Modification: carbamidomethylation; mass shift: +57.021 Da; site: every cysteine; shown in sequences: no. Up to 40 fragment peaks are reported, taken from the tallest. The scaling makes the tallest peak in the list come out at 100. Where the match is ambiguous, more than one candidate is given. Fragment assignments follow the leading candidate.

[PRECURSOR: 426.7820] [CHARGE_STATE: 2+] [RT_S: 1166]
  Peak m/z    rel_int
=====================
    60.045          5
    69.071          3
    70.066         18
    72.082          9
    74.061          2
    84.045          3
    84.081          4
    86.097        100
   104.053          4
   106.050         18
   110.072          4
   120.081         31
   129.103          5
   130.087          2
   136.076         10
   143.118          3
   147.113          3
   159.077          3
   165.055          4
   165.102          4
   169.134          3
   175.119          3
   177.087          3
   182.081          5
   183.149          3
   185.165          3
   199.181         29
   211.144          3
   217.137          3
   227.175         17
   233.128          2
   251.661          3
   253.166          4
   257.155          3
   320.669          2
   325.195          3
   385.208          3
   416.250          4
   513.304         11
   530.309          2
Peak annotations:
147.113	y1
416.250	y4
513.304	y5
257.155	y5(2+)
227.175	b2
129.103	y1-H2O
130.087	y1-NH3
199.181	a2
183.149	LP-CO internal
211.144	LP internal
70.066	imm(P)
74.061	imm(T)
84.081	imm(K-NH3)
86.097	imm(L/I)
Top candidate: ILLPPTAK, 55%
Measured neutral mass: 851.549 Da

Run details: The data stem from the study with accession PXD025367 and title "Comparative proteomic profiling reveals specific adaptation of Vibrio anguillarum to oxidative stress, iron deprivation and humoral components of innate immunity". Recorded for this sample: organism: Vibrio anguillarum. The proteins underwent trypsin digestion. Fragmentation by HCD; spectra measured on Q Exactive.